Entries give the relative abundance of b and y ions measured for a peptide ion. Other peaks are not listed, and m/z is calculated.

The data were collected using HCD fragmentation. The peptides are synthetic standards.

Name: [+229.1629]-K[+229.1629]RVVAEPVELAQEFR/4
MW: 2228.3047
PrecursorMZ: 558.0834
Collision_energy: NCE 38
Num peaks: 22
175.12 12 y1
314.56 1 b4+++
322.19 20 y2
338.24 4 b5+++
381.25 34 b6+++
413.60 100 b7+++
446.63 8 b8+++
451.23 11 y3
471.34 3 b4++
489.64 11 b9+++
506.86 7 b5++
571.38 79 b6++
579.29 24 y4
619.90 26 b7++
650.33 41 y5
669.44 27 b8++
733.96 55 b9++
763.41 22 y6
790.50 3 b10++
892.45 20 y7
991.52 2 y8
1141.75 1 b6

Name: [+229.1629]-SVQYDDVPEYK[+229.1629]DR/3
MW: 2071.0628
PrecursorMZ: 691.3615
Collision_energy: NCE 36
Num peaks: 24
175.12 33 y1
317.20 11 b1
405.74 15 y4++
416.27 14 b2
470.26 1 y5++
518.78 40 y6++
544.33 26 b3
568.32 100 y7++
625.83 21 y8++
683.35 3 y9++
707.39 4 b4
764.88 2 y10++
810.47 4 y4
822.42 20 b5
828.91 6 y11++
878.44 4 y12++
937.45 75 b6
949.48 18 b12++
1036.56 29 y6
1135.63 4 y7
1250.66 1 y8
1262.61 2 b9
1365.68 1 y9
1528.75 1 y10

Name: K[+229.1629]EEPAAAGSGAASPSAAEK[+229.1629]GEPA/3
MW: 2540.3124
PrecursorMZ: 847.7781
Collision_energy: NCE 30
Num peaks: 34
187.11 81 y2
357.21 5 b4++
392.72 6 b5++
428.24 23 b6++
463.76 37 b7++
487.31 9 b2
492.27 33 b8++
535.79 16 b9++
564.30 27 b10++
593.32 30 y10++
599.82 62 b11++
616.35 33 b3
635.34 25 b12++
636.84 6 y11++
678.85 18 b13++
730.43 18 y5
736.38 9 y14++
784.44 18 b5
855.48 32 b6
859.47 10 y6
926.51 32 b7
930.51 19 y7
983.54 17 b8
1001.55 15 y8
1070.57 10 b9
1085.08 5 b19++
1088.58 12 y9
1178.11 70 b21++
1185.63 100 y10
1198.63 10 b11
1269.66 15 b12
1272.66 35 y11
1343.70 18 y12
1356.70 17 b13

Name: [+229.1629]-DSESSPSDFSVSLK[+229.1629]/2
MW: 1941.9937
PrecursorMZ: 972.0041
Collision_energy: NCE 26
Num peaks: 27
345.20 37 b1
376.28 65 y1
432.23 11 b2
489.36 23 y2
561.27 42 b3
576.39 57 y3
604.84 2 y9++
648.30 24 b4
675.46 12 y4
735.34 79 b5
762.49 18 y5
832.39 2 b6
909.56 99 y6
919.42 8 b7
1024.59 8 y7
1034.45 100 b8
1111.62 5 y8
1181.52 14 b9
1208.67 60 y9
1268.55 13 b10
1295.70 17 y10
1367.62 23 b11
1382.74 27 y11
1454.65 11 b12
1511.78 5 y12
1567.73 17 b13
1598.81 17 y13

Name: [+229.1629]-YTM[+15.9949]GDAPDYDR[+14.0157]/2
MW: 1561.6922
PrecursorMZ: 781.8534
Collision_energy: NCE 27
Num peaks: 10
189.13 11 y1
393.23 3 b1
467.22 11 y3
494.28 1 b2
679.30 1 y5
750.34 100 y6
813.37 8 b5
884.40 2 b6
1096.48 3 b8
1374.57 2 b10

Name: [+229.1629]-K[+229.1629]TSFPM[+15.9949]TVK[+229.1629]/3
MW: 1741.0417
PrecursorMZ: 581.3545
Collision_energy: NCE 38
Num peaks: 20
294.22 9 b1++
344.74 9 b2++
376.28 65 y1
388.26 78 b3++
410.74 28 y5++
461.79 100 b4++
475.34 45 y2
484.28 2 y6++
510.32 10 b5++
576.39 46 y3
583.84 9 b6++
587.43 9 b1
634.36 6 b7++
683.89 3 b8++
688.48 4 b2
723.43 7 y4
775.51 16 b3
820.48 14 y5
922.58 23 b4
1366.78 3 b8

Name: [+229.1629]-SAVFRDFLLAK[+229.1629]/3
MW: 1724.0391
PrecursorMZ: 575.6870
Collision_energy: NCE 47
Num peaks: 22
317.20 29 b1
376.28 69 y1
388.24 74 b2
395.74 12 b5++
447.31 90 y2
453.26 47 b6++
487.31 100 b3
526.79 9 b7++
546.34 2 y7++
560.40 54 y3
583.33 12 b8++
619.88 1 y8++
634.38 26 b4
639.87 6 b9++
673.48 15 y4
675.39 3 b10++
704.93 2 y10++
820.55 9 y5
905.50 3 b6
935.58 5 y6
1052.57 2 b7
1165.66 4 b8

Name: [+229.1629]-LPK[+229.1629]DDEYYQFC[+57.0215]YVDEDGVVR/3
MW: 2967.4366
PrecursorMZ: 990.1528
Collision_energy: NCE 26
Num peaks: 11
343.25 33 b1
430.28 67 y4
456.80 50 b4++
514.31 100 b5++
578.83 17 b6++
660.37 17 b7++
674.35 33 y6
741.90 33 b8++
805.93 50 b9++
879.46 33 b10++
959.48 17 b11++

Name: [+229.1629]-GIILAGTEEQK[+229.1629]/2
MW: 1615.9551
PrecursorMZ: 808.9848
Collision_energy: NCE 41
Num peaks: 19
287.19 70 b1
376.28 33 y1
400.28 100 b2
504.33 20 y2
513.36 76 b3
626.44 43 b4
633.38 14 y3
697.48 19 b5
754.50 11 b6
762.42 7 y4
855.55 6 b7
863.47 5 y5
920.49 16 y6
984.59 6 b8
991.53 16 y7
1104.61 10 y8
1113.64 4 b9
1217.69 4 y9
1241.69 1 b10

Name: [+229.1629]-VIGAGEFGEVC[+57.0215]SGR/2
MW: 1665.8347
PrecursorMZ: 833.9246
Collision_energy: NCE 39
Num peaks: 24
175.12 15 y1
232.14 6 y2
319.17 10 y3
329.24 100 b1
442.32 29 b2
479.20 11 y4
499.34 24 b3
570.38 15 b4
578.27 26 y5
627.40 11 b5
707.31 3 y6
756.45 32 b6
764.34 10 y7
903.51 8 b7
911.40 26 y8
960.54 10 b8
1040.45 3 y9
1089.58 24 b9
1097.47 13 y10
1168.51 8 y11
1188.65 5 b10
1225.53 43 y12
1338.61 44 y13
1348.68 3 b11

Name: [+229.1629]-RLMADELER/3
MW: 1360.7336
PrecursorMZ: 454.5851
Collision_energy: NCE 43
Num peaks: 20
175.12 100 y1
193.64 22 b1++
250.18 4 b2++
304.16 12 y2
315.70 5 b3++
351.22 5 b4++
386.27 5 b1
408.73 98 b5++
417.25 22 y3
473.25 31 b6++
529.80 4 b7++
546.29 28 y4
594.32 3 b8++
661.32 17 y5
701.43 2 b4
732.35 15 y6
816.46 14 b5
863.39 6 y7
945.50 4 b6
976.48 5 y8

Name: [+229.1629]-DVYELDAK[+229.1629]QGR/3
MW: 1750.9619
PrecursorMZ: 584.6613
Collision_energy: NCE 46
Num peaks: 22
175.12 23 y1
232.14 11 y2
345.20 100 b1
360.20 9 y3
394.75 32 y5++
444.27 66 b2
452.26 2 y6++
508.81 6 y7++
607.33 57 b3
654.86 3 y9++
696.89 3 b8++
704.39 4 y10++
717.46 3 y4
736.37 54 b4
788.49 15 y5
849.46 7 b5
903.52 6 y6
964.48 33 b6
1016.60 5 y7
1035.52 6 b7
1145.65 6 y8
1308.71 4 y9